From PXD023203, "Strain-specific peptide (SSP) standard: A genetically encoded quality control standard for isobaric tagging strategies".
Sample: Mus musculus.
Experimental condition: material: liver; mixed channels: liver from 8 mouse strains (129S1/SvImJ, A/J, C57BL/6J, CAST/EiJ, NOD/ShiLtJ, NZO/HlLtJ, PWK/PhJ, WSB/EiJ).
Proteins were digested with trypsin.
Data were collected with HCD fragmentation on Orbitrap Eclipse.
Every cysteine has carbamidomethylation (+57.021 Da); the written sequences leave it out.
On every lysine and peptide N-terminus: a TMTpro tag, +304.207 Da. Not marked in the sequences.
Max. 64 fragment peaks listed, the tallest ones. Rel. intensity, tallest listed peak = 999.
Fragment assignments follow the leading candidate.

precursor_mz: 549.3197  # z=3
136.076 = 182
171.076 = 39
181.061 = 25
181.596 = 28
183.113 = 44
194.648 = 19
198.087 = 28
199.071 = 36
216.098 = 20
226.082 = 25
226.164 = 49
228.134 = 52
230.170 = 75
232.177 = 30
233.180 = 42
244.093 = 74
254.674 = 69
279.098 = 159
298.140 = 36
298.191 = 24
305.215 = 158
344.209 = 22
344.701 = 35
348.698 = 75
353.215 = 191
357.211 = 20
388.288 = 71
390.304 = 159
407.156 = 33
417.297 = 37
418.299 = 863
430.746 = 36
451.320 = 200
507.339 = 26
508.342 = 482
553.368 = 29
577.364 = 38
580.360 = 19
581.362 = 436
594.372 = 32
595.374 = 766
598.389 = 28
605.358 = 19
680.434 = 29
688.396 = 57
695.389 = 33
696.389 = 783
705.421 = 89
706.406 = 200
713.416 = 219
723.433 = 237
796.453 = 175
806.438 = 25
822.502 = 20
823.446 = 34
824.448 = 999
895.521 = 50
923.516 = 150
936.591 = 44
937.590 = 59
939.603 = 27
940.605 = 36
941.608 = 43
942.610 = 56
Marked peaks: 136.076 immonium Y; 198.087 internal QS-H2O; 216.098 internal QS; 226.164 y1^2; 228.134 internal QV; 244.093 internal DQ; 254.674 y2^2; 279.098 internal YD; 298.191 y3^2; 305.215 cleaved tag; 353.215 y4-H2O^2; 390.304 a1; 407.156 internal YDQ; 418.299 b1; 451.320 y1; 508.342 y2; 553.368 a2; 577.364 y3-H2O; 581.362 b2; 595.374 y3; 696.389 b3; 705.421 y4-H2O; 706.406 y4-NH3; 723.433 y4; 796.453 a4; 806.438 b4-H2O; 822.502 y5; 824.448 b4; 895.521 a5; 923.516 b5
Interpretation: IYDQVQSGK (0.99)
Monoisotopic mass: 1644.9332 Da | Mass error: +2.5 ppm | Share of listed intensity explained: 82% | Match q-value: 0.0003 | Observed mass: 1644.937 Da